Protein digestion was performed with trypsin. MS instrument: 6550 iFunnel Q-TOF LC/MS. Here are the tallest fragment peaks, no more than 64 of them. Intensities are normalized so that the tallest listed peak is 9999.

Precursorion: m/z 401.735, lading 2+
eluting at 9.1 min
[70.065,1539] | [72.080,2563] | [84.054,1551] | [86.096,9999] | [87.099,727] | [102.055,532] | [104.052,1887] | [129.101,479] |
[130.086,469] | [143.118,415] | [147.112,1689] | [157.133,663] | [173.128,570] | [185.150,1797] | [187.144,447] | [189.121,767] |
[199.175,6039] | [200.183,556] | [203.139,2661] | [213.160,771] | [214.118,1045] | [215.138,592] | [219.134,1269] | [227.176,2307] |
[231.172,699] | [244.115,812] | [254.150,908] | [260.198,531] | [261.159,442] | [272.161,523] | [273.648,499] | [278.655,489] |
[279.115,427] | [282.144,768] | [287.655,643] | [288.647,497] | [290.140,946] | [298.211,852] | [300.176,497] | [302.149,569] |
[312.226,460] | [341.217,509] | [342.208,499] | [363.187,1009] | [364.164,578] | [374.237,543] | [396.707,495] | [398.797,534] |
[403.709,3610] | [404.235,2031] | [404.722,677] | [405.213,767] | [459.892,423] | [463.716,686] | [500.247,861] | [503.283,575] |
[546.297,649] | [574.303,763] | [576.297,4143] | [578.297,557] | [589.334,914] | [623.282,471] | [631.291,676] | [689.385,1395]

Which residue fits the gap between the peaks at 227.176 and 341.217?
Gap: 114.041 | Match: asparagine (N) | Residue mass: 114.043

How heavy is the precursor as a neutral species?
801.455 Da, the result of (m/z minus 1.00728) times 2.

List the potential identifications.
LLNVTDK
Assignment confidence: secure, 98%

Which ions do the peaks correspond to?
imm. L/I at 86.10 | y5 at 576.30 | imm. V at 72.08 | b2 at 227.18 | y1 at 147.11 | y6 at 689.39 | y3 at 363.19 | imm. L/I M+1 at 87.10 | b3 at 341.22 | y1-H2O at 129.10 | y1-NH3 at 130.09

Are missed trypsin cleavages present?
There are none.

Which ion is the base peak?
What appears at m/z 86.096 is imm. L/I, namely the immonium ion of leucine or isoleucine.